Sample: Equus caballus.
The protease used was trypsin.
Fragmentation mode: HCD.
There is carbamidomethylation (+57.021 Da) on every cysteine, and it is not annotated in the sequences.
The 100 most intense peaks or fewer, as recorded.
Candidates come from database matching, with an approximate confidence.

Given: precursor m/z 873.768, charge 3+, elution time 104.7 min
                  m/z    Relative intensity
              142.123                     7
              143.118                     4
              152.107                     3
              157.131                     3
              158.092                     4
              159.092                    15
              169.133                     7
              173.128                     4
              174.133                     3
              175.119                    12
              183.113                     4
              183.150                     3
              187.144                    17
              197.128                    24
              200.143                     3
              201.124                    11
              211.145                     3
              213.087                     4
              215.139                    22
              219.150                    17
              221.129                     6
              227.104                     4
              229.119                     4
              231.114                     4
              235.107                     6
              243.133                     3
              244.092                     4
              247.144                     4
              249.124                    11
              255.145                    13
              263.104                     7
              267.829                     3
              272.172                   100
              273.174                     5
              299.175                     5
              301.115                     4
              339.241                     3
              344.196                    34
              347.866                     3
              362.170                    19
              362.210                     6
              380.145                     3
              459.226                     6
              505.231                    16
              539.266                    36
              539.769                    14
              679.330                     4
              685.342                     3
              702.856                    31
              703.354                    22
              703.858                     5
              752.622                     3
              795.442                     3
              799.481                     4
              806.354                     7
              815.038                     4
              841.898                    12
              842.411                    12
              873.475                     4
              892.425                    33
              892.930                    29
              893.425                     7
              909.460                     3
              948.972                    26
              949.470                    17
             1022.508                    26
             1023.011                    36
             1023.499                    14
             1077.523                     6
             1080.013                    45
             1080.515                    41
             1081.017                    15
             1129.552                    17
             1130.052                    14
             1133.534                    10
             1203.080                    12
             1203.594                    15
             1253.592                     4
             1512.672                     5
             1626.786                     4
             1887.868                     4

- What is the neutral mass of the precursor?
  Computed: 2618.282 Da. Method: (m/z − 1.00728) × 3.

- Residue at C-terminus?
  Arginine, R.

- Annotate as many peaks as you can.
  175.12 y(1) +R, 272.17 y(2) +P, 679.33 y(5) +MFE, 1077.52 y(8) +QNR, 539.27 y(8) 2+, 702.86 y(11) 2+ +VLD, 841.90 y(13) 2+ +YD, 892.43 y(14) 2+ +T, 948.97 y(15) 2+ +L, 1022.51 y(16) 2+ +F, 1080.01 y(17) 2+ +D, 1129.55 y(18) 2+ +V, 1203.08 y(19) 2+ +F, 1253.59 y(20) 2+ +T, 215.14 b(2) +LT, 362.21 b(3) +F, 158.09 y(1)-NH3, 255.15 y(2)-NH3, 197.13 b(2)-H2O, 344.20 b(3)-H2O, 187.14 a(2), 201.12 internal LD-CO, 219.15 internal FV-CO, 221.13 internal TF-CO, 227.10 internal EP, 229.12 internal LD, 231.11 internal TF-H2O, 235.11 internal DF-CO, 244.09 internal DQ, 247.14 internal FV, 249.12 internal TF, 263.10 internal DF, 362.17 internal FVD, 380.15 internal TYD, 273.17 y(2) isotope, 539.77 y(8) 2+ isotope, 703.35 y(11) 2+ isotope, 703.86 y(11) 2+ 2nd isotope, 892.93 y(14) 2+ isotope, 893.43 y(14) 2+ 2nd isotope, 949.47 y(15) 2+ isotope, 1023.01 y(16) 2+ isotope, 1080.52 y(17) 2+ isotope, 1081.02 y(17) 2+ 2nd isotope, 1130.05 y(18) 2+ isotope

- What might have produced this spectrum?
  LTFVDFLTYDVLDQNRMFEPR 0.99